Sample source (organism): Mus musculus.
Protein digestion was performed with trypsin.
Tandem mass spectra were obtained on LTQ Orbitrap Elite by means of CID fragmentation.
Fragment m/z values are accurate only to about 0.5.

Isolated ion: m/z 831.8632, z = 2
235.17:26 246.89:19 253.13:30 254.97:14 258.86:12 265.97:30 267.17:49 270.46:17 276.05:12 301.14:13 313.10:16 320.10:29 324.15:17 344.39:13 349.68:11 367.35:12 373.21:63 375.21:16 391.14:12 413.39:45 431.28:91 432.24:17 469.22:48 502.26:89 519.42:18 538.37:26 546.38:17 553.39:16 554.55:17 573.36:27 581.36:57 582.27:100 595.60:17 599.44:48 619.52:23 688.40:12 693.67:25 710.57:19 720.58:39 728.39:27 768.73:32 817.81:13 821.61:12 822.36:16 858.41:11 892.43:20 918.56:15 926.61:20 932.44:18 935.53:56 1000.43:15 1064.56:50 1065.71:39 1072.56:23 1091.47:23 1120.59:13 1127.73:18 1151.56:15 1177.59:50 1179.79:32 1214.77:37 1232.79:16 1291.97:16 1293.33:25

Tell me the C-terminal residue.
Histidine, H.

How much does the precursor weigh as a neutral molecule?
1661.712 Da, found by subtracting 1.00728 from the m/z and multiplying the difference by 2.

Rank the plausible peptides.
GGAGENLENTM(+15.99)AAFQH
Assignment confidence: firm, 99%

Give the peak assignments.
ion	m/z
y2-NH3	267.17
y3	431.28
y3 M+1	432.24
b6-NH3	469.22
y4	502.26
y5	573.36
b7-H2O	581.36
b7-NH3	582.27
b7	599.44
y6	720.58
b8	728.39
y8	935.53
y9	1064.56
y9 M+1	1065.71
b11-H2O	1072.56
y10	1177.59